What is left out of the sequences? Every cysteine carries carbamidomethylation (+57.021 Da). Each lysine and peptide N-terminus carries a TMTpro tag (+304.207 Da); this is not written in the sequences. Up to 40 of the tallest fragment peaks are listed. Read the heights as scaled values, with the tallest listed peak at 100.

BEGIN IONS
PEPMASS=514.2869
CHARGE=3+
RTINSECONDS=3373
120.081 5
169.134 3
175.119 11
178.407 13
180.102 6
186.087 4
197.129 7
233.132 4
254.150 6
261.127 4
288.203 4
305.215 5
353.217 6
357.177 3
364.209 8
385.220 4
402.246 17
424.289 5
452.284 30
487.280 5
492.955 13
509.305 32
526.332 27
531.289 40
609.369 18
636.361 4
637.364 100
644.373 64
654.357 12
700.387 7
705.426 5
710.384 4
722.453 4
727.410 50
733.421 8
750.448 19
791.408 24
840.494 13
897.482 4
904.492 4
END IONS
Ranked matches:
  FGQIM(ox)IENLR [99%]
Mods: oxidation on M5; Source protein: Leucine carboxyl methyltransferase 1 (LCMT1, Q9UIC8); Position in protein: 237-246; Order taken from the database: none
Ions assigned:
y1 +R	175.119
y2 +L	288.203
y3 +N	402.246
y4 +E	531.289
y5 +I	644.373
y6 +M(ox)	791.408
y7 +I	904.492
b1 +F	452.284
b2 +G	509.305
b3 +Q	637.364
b4 +I	750.448
b5 +M(ox)	897.482
y3-NH3	385.220
y6-CH4SO	727.410
y7-CH4SO	840.494
b4-NH3	733.421
a1	424.289
a3	609.369
a4	722.453
p-CH4SO(3+)	492.955
GQ internal	186.087
IM(ox)-CO internal	233.132
IM(ox) internal	261.127
IEN internal	357.177
F immonium	120.081
cleaved tag	305.215

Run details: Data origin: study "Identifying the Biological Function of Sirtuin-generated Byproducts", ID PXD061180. Organism(s): Homo sapiens. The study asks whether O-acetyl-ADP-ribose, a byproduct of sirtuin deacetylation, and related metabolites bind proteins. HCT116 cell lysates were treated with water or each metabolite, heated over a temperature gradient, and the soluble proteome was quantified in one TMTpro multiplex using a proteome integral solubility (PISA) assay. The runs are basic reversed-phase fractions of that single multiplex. Experimental condition: strain: HCT116; material: cell lysate; extract: soluble fraction after 48-58 °C heat gradient; multiplexed treatments: water control, O-acetyl-ADP-ribose, ADP-ribose, nicotinamide, NAD, AMP (1 mM each). Peptides were generated by digestion with trypsin. Spectra were acquired by HCD fragmentation; the instrument was Orbitrap Fusion Lumos.